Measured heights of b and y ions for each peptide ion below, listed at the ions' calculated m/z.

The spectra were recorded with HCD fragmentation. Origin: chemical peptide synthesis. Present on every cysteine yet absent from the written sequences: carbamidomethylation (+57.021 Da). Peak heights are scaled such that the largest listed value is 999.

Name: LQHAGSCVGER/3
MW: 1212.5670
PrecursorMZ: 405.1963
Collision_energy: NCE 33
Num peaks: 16
175.12 260 y1+
242.15 20 b2+
297.65 30 b6++
304.16 50 y2+
361.18 999 y3+
379.21 130 b3+
450.25 70 b4+
460.25 400 y4+
486.72 30 y9++
507.27 60 b5+
594.30 80 b6+
620.28 70 y5+
707.31 20 y6+
754.33 60 b7+
764.34 70 y7+
835.37 100 y8+

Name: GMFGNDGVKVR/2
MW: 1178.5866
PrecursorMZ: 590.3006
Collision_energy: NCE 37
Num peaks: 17
175.12 400 y1+
189.07 250 b2+
274.19 160 y2+
279.69 60 y5++
336.14 40 b3+
337.20 80 y6++
393.16 30 b4+
394.22 120 y7++
402.28 250 y3+
422.74 280 y8++
496.27 260 y9++
501.35 50 y4+
558.37 929 y5+
673.40 330 y6+
787.44 270 y7+
844.46 999 y8+
991.53 549 y9+

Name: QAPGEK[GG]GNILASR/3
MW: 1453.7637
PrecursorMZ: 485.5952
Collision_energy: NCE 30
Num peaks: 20
175.12 70 y1+
200.10 140 b2+
223.64 30 y4++
262.15 100 y2+
280.18 10 y5++
297.16 10 b3+
333.19 639 y3+
354.18 20 b4+
446.27 889 y4+
486.78 50 y8++
551.30 10 y9++
559.36 200 y5+
579.81 40 y10++
628.34 999 y11++
663.86 20 y12++
673.40 80 y6+
730.42 220 y7+
972.56 30 y8+
1101.60 10 y9+
1158.62 30 y10+

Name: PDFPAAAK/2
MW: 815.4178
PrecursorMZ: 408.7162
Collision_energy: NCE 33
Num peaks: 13
147.11 450 y1+
213.09 989 b2+
218.15 330 y2+
229.14 40 y5++
289.19 360 y3+
360.16 260 b3+
360.22 180 y4+
457.21 80 b4+
457.28 999 y5+
528.25 90 b5+
599.28 50 b6+
604.35 450 y6+
719.37 490 y7+

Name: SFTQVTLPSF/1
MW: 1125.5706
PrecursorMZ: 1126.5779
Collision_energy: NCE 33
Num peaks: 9
235.11 460 b2+
253.12 130 y2+
336.16 280 b3+
350.17 999 y3+
463.26 250 y4+
464.21 509 b4+
563.28 430 b5+
664.33 290 b6+
777.41 150 b7+